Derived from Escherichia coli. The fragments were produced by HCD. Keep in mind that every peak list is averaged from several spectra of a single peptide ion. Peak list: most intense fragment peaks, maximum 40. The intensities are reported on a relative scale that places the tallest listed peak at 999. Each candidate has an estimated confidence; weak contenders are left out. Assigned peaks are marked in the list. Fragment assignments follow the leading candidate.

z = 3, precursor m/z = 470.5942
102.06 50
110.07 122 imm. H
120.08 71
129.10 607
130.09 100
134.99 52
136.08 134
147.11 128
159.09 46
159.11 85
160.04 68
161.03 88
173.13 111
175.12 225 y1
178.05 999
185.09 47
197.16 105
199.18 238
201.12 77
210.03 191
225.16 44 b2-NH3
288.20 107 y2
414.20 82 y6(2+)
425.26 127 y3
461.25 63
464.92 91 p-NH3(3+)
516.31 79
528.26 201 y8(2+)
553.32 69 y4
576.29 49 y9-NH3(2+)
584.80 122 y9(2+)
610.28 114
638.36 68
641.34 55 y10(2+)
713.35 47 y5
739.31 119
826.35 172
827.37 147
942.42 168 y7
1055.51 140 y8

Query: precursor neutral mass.
Taking the proton mass 1.00728 off the m/z and then multiplying by 3 gives 1408.761 Da.

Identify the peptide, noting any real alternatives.
KLILDNC(+57.02)QHIR, high, 99%

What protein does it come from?
Inducible ornithine decarboxylase (speF, P24169), residues 433 to 443.

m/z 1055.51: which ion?
It is y8 at m/z 1055.51: the last 8 residues (LDNCQHIR), charge 1+.